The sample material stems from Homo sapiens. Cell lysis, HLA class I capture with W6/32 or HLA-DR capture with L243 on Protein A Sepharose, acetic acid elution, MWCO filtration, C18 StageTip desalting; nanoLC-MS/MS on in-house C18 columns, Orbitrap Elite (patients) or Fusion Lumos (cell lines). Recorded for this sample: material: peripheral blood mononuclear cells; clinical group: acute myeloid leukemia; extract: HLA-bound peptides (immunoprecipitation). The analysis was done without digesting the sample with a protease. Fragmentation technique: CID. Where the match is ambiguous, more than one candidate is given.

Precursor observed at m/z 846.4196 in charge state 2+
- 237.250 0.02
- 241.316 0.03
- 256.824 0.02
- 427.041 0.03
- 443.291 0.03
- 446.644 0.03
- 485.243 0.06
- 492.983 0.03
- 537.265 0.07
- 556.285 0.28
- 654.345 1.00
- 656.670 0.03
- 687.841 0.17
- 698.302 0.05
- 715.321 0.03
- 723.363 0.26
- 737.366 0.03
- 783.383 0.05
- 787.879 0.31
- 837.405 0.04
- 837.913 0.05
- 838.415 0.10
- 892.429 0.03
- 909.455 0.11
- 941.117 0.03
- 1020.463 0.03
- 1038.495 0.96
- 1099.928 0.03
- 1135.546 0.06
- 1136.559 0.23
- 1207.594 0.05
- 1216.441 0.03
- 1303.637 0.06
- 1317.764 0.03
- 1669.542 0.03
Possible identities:
#1 RAQEAPGQAEPPAAAEV, secure
Chemical formula: C71H114N22O26
Calculated mass: 1690.8275 Da
Mass error: -1.7 ppm
Intensity explained: 87%
Cleavages seen: 10 of 16
Protein match: Na(+)/H(+) exchange regulatory cofactor NHE-RF1 (NHERF1, O14745)
Protein positions: 112-128
Organism: Homo sapiens
Neutral mass: 1690.825 Da
Order not fixed by the main ion series: R1-E4, P6-Q8, P12-A13
What each peak is: 485.24 b4, 537.27 int(PPAAAE), 556.29 b5, 654.35 y7, 687.84 b14^2, 723.36 b15^2, 783.38 y8, 787.88 b16^2, 837.91 parent-NH3^2, 838.42 b8, 892.43 b9-NH3, 909.46 b9, 1038.50 b10, 1135.55 b11, 1136.56 y12, 1207.59 y13, 1303.64 b13